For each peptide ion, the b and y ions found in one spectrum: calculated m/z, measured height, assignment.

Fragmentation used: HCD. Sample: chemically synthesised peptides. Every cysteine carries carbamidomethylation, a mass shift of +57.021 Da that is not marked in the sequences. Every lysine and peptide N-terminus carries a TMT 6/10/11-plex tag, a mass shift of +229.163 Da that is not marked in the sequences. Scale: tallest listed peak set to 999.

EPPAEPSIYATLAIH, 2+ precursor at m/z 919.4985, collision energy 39
156.077[999] <y1>
269.161[210] <y2>
340.198[90] <y3>
359.213[430] <b1>
453.282[40] <y4>
456.266[70] <b2>
554.330[20] <y5>
607.824[40] <y11(2+)>
624.355[160] <b4>
625.367[30] <y6>
753.398[759] <b5>
937.483[210] <b7>
1050.567[290] <b8>
1085.599[20] <y10>
1213.630[70] <b9>
1214.642[20] <y11>
1284.667[70] <b10>
1285.679[20] <y12>
1385.715[50] <b11>
1479.784[20] <y14>
1569.836[20] <b13>

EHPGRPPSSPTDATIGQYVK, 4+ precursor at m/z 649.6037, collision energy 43
359.213[310] <b1>
376.276[919] <y1>
403.727[40] <b5(2+)>
475.344[639] <y2>
496.272[350] <b2>
496.586[70] <b12(3+)>
587.812[140] <b9(2+)>
638.407[350] <y3>
686.862[70] <b11(2+)>
744.376[999] <b12(2+)>
766.466[60] <y4>
779.894[190] <b13(2+)>
806.447[90] <b5>
823.488[180] <y5>
830.418[130] <b14(2+)>
915.471[30] <b16(2+)>

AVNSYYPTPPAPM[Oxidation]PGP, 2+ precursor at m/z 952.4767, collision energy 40
116.071[250] <y1>
173.092[490] <y2>
270.145[999] <y3>
301.207[220] <b1>
400.276[230] <b2>
417.180[20] <y4>
514.233[40] <y5>
514.319[240] <b3>
601.351[410] <b4>
764.414[609] <b5>
927.477[440] <b6>
1125.578[110] <b8>

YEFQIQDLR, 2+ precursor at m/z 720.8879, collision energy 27
175.119[80] <y1>
288.203[999] <y2>
393.234[50] <b1>
403.230[10] <y3>
522.276[70] <b2>
669.345[30] <b3>
772.431[10] <y6>
797.403[80] <b4>
910.487[50] <b5>
919.500[40] <y7>
1038.546[30] <b6>
1048.542[40] <y8>
1153.573[430] <b7>
1266.657[20] <b8>

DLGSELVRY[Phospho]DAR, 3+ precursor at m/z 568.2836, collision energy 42
175.119[230] <y1>
246.156[999] <y2>
345.197[170] <b1>
361.183[30] <y3>
380.661[10] <y5(2+)>
430.195[10] <y6(2+)>
458.281[60] <b2>
486.737[50] <y7(2+)>
515.303[100] <b3>
550.319[40] <b8(2+)>
602.335[110] <b4>
604.213[50] <y4>
623.285[10] <y10(2+)>
671.834[20] <b9(2+)>
679.827[50] <y11(2+)>
729.347[180] <b10(2+)>
731.377[190] <b5>
764.866[20] <b11(2+)>
844.461[50] <b6>

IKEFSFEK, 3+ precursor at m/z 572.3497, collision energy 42
343.254[559] <b1>
350.760[230] <b2(2+)>
376.276[999] <y1>
415.281[749] <b3(2+)>
488.815[240] <b4(2+)>
505.318[529] <y2>
532.331[250] <b5(2+)>
605.865[100] <b6(2+)>
652.387[340] <y3>
670.387[150] <b7(2+)>
686.897[170] <y7(2+)>
700.512[80] <b2>
739.419[470] <y4>
829.555[90] <b3>
886.487[260] <y5>
1015.530[120] <y6>

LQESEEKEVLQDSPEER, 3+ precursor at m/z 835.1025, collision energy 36
175.119[333] <y1>
304.162[375] <y2>
343.254[166] <b1>
471.313[83] <b2>
530.257[125] <y4>
600.355[125] <b3>
617.289[999] <y5>
651.869[125] <b7(2+)>
716.390[375] <b8(2+)>
732.316[83] <y6>
765.924[291] <b9(2+)>
779.917[125] <y11(2+)>
816.430[83] <b5>
822.466[250] <b10(2+)>
844.439[83] <y12(2+)>
860.374[83] <y7>
886.496[125] <b11(2+)>
944.009[916] <b12(2+)>
945.473[83] <b6>
952.476[125] <y14(2+)>
973.458[125] <y8>
987.525[166] <b13(2+)>
1016.997[83] <y15(2+)>
1072.527[208] <y9>
1081.026[125] <y16(2+)>
1100.573[166] <b15(2+)>
1165.094[208] <b16(2+)>
1201.570[42] <y10>